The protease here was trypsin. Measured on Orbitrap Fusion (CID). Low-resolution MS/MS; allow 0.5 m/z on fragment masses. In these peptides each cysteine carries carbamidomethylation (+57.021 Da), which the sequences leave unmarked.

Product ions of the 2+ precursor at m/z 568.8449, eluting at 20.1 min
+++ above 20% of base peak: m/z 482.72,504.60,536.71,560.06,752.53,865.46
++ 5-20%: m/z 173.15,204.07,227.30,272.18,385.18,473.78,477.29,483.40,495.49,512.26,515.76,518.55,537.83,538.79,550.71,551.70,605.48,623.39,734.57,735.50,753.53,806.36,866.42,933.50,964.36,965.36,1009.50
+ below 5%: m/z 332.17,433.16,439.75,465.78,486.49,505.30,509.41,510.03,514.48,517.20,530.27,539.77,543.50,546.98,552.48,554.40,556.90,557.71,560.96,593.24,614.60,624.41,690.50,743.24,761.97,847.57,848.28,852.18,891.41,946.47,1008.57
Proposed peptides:
1. TAVIEKYKGK (confidence 99%)
Modifications: none
Calculated monoisotopic mass: 1135.6601 Da
Explained intensity: 54%
Cleavages seen: 8 of 9
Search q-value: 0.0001
Measured neutral mass: 1135.675 Da
Peak labels:
204.07,y2
332.17,y3
495.49,y4
623.39,y5
752.53,y6
865.46,y7
482.72,y8++
518.55,y9++
173.15,b2
272.18,b3
385.18,b4
514.48,b5
933.50,b8
477.29,y4-H2O
734.57,y6-H2O
847.57,y7-H2O
473.78,y8-H2O++
560.06,p-H2O++
753.53,y6 M+1
866.42,y7 M+1